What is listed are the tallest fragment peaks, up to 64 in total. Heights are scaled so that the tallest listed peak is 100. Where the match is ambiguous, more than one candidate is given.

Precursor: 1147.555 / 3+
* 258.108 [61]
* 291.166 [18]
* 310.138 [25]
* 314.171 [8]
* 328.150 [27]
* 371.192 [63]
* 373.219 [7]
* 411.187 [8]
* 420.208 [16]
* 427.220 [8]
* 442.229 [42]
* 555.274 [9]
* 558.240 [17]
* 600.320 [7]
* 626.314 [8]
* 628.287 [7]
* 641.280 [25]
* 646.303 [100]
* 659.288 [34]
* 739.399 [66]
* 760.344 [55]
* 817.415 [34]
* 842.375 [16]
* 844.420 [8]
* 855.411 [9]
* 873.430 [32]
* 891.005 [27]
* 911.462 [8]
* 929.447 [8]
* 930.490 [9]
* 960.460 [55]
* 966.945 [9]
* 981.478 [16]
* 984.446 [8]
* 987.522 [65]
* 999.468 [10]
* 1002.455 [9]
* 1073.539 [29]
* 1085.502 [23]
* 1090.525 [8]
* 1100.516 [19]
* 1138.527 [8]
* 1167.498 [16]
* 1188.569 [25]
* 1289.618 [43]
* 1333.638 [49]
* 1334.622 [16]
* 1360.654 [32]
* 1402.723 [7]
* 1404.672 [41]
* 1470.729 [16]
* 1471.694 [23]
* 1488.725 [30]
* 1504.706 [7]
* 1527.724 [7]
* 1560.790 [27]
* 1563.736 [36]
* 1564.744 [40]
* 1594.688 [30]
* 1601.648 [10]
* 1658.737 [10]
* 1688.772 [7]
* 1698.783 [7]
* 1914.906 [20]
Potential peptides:
1. [Carbamidomethyl]-AELAPETTETPVETPETVQATDLSLNPEEGSK (favoured, 70%)
Neutral mass: 3439.643 Da
Peak assignments:
b2+	258.108
y3+	291.166
int(PET-H2O)	310.138
int(ELA)	314.171
int(PET)	328.150
b3+	371.192
y4+	420.208
int(ETPV)	427.220
b4+	442.229
int(PETVQ)	555.274
int(PETTE)	558.240
int(PETVQA)	626.314
y6-H2O+	628.287
y6+	646.303
int(PETTET)	659.288
y7+	760.344
y8-H2O+	855.411
y8+	873.430
y9+	960.460
b9+	999.468
y10+	1073.539
b10+	1100.516
y11+	1188.569
y12+	1289.618
y13+	1360.654
y14-NH3+	1471.694
y14+	1488.725

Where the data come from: The sample was obtained from Mus musculus. Sample conditions: genotype: wild type. Digest: trypsin. For these measurements the instrument was Q Exactive Plus and fragmentation was done by HCD.